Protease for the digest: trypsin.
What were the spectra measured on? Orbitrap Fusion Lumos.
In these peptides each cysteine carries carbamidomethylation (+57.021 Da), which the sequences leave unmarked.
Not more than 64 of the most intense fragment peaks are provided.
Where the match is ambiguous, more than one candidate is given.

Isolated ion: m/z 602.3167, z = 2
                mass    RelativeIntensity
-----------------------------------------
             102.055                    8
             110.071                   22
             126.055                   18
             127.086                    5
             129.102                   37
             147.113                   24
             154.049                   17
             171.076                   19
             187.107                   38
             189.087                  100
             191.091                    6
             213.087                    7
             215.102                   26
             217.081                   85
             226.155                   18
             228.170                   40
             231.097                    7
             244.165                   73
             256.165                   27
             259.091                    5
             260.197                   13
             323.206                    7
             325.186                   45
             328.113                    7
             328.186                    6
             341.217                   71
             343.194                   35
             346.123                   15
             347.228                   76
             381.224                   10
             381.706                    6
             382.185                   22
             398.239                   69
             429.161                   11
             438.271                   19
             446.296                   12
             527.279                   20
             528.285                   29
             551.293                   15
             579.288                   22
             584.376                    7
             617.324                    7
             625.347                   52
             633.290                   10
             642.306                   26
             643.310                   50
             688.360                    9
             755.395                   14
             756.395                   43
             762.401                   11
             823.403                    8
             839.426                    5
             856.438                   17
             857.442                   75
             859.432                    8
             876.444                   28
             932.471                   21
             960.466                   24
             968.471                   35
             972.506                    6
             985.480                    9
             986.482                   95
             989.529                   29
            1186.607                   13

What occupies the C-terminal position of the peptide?
Lysine, symbol K.

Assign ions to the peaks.
  110.071 immonium H
  129.102 y1-H2O
  147.113 y1
  187.107 a2
  215.102 b2
  226.155 y2-H2O
  244.165 y2
  328.186 b3
  381.224 y3
  381.706 y6++
  382.185 int. HPF
  528.285 y4
  551.293 a5
  579.288 b5
  625.347 y5
  762.401 y6
  823.403 b7
  876.444 y7
  932.471 a8
  960.466 b8
  972.506 y8-NH3
  989.529 y8

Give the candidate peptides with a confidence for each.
{"DVLNHPFHPK": "firm, 99%"}

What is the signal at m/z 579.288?
The annotation at m/z 579.288 is b5, which stands for the first 5 residues (DVLNH), charge 1+.

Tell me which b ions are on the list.
b2, b3, b5, b7 and b8.

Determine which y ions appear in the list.
y1, y2, y3, y4, y5, y6, y7 and y8.

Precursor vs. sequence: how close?
The calculated m/z comes out at 602.3171, for an error of -0.7 ppm.